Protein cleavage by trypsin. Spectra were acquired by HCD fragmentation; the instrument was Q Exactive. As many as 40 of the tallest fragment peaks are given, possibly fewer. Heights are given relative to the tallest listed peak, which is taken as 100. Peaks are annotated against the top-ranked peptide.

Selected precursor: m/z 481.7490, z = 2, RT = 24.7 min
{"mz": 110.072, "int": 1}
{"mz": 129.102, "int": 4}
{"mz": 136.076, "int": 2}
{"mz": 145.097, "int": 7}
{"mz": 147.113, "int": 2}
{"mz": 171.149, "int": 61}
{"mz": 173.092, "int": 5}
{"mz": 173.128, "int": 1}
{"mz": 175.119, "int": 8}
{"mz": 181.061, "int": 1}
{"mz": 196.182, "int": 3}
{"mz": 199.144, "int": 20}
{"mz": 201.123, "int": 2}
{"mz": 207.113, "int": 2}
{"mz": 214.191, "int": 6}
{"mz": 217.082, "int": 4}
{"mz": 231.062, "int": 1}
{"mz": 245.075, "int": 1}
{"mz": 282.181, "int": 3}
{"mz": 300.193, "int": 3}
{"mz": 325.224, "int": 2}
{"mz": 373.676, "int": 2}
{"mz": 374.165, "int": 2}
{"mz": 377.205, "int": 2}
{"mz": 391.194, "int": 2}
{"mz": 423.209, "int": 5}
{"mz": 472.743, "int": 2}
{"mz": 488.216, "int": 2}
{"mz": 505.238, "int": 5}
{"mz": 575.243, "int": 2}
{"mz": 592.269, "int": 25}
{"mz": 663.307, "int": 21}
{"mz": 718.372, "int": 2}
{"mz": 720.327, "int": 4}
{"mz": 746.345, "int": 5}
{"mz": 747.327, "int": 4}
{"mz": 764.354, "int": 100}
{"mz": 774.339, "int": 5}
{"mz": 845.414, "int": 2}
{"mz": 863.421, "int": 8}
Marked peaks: y1 +R (175.119); y3 +SE (391.194); y4 +N (505.238); y5 +S (592.269); y6 +A (663.307); y7 +T (764.354); y8 +V (863.421); b2 +VV (199.144); b3 +T (300.193); y3-NH3 (374.165); y5-NH3 (575.243); y7-H2O (746.345); y7-NH3 (747.327); y7-H2O²⁺ (373.676); y8-H2O (845.414); y8-H2O²⁺ (423.209); b3-H2O (282.181); a2 (171.149); precursor-H2O²⁺ (472.743); int(TA-CO) (145.097); int(TA) (173.092); int(VT-CO) (173.128); int(VT) (201.123); int(SE) (217.082)
Putative IDs:
#1 VVTASNSER [very high]
Modified residues: none; Precursor mass error: +0.6 ppm